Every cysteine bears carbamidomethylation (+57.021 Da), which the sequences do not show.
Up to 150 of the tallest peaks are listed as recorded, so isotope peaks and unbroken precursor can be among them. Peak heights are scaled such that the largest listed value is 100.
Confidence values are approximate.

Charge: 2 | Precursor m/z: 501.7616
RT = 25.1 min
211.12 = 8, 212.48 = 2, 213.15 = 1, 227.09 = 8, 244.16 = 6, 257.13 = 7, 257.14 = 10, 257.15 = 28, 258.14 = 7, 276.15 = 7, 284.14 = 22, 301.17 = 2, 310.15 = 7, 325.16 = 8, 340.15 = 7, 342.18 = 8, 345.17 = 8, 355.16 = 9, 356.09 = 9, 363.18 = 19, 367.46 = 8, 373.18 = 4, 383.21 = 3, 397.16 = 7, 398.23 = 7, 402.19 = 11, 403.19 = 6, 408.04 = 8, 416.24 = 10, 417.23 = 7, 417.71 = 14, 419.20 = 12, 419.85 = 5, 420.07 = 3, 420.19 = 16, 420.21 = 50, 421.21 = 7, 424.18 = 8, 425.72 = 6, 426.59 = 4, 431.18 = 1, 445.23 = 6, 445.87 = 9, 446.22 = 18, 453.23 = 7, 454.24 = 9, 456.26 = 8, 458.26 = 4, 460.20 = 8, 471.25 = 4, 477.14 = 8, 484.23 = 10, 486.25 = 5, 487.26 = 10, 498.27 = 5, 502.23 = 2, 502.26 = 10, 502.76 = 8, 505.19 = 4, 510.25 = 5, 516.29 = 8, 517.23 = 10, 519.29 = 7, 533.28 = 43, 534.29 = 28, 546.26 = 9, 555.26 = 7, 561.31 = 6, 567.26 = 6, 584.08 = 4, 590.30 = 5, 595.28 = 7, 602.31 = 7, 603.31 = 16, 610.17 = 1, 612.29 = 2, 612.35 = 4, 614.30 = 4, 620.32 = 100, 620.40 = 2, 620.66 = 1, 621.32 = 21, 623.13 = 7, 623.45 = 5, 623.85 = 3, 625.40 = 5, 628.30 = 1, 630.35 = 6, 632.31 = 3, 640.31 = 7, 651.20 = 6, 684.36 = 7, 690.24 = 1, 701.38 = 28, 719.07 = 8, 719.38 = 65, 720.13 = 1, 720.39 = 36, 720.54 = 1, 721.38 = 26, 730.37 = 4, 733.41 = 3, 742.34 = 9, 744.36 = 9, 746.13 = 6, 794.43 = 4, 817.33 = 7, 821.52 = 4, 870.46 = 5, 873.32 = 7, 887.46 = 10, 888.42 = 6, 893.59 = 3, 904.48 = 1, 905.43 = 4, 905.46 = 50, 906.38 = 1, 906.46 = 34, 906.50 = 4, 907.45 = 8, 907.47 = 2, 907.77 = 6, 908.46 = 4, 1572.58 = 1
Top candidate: PWVSLGSEK (0.99)
Modifications: none | Molecular formula: C46H71N11O14 | Explained intensity: 44% | Cleavages seen: 7 of 8 | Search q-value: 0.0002 | Order not shown by the fragments: E8-K9
Fragment ions: 620.32 -> y_6 | 719.38 -> y_7 | 905.46 -> y_8 | 420.21 -> y_4 | 533.28 -> y_5 | 906.46 -> y_8 iso1 | 534.29 -> y_5 iso1 | 701.38 -> y_7-18 | 284.14 -> b_2 | 621.32 -> y_6 iso1 | 363.18 -> y_3 | 402.19 -> y_4-18 | 887.46 -> y_8-18 | 345.17 -> y_3-18 | 258.14 -> y_2-18 | 276.15 -> y_2 | 602.31 -> y_6-18 | 421.21 -> y_4 iso1 | 453.23 -> y_8(2+) | 403.19 -> y_4-18 iso1 | 888.42 -> y_8-17 | 373.18 -> WVS internal | 907.47 -> y_8 iso2

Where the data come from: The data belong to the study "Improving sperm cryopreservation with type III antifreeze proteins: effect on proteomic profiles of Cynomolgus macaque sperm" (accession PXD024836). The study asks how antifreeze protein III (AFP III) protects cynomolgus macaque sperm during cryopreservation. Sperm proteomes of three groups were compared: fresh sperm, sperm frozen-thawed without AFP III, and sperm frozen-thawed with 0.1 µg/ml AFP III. Digestion was done with trypsin. MS/MS acquired on timsTOF Pro.